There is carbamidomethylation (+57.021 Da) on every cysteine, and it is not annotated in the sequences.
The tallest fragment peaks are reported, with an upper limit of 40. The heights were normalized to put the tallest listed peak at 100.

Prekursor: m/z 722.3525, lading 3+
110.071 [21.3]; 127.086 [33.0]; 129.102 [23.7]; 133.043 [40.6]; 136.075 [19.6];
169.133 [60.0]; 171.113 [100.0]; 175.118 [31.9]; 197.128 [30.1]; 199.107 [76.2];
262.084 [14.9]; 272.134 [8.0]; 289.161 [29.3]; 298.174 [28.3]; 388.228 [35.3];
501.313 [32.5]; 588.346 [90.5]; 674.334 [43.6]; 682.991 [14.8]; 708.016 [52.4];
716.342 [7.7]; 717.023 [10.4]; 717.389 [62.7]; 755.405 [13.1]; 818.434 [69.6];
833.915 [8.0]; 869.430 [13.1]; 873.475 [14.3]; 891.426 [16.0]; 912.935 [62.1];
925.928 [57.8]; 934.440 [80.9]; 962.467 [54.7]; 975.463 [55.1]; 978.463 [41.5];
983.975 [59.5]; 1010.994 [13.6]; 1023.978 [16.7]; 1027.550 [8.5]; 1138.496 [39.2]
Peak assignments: 175.118 y1 +R, 289.161 y2 +N, 388.228 y3 +V, 501.313 y4 +L, 588.346 y5 +S, 717.389 y6 +E, 818.434 y7 +T, 978.463 y8 +C, 1138.496 y9 +C, 912.935 y15^2+, 962.467 y16^2+ +V, 1010.994 y17^2+ +P, 674.334 y17^3+, 1027.550 b9, 272.134 y2-NH3, 716.342 parent-H2O^3+, 169.133 internal PV-CO, 197.128 internal PV, 262.084 internal CT, 133.043 imm C(cam)
ID: [+43.0058]-TPVSDRVTKCCTESLVNR
Assignment confidence: 90%
Alternatives: TPVSDRVTK[+43.0058]CCTESLVNR (prob. 10%)
Modifications: carbamylation on the N-terminus | Molecular formula: C86H149N29O32S2 | Precursor mass error: -0.4 ppm | Explained intensity: 52% | Protein: Albumin (ALB, P02768) | Protein positions: 491-508 | Protein's organism: Homo sapiens

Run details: Organism(s): Homo sapiens. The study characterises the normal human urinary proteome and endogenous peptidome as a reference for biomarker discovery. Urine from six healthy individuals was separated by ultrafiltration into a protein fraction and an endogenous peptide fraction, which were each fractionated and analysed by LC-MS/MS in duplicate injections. The sample: material: urine; clinical group: healthy; extract: protein fraction (ultrafiltration retentate, digested); fraction: fraction 6; method: LC-MS/MS, Q Exactive. Fragmentation was carried out by HCD.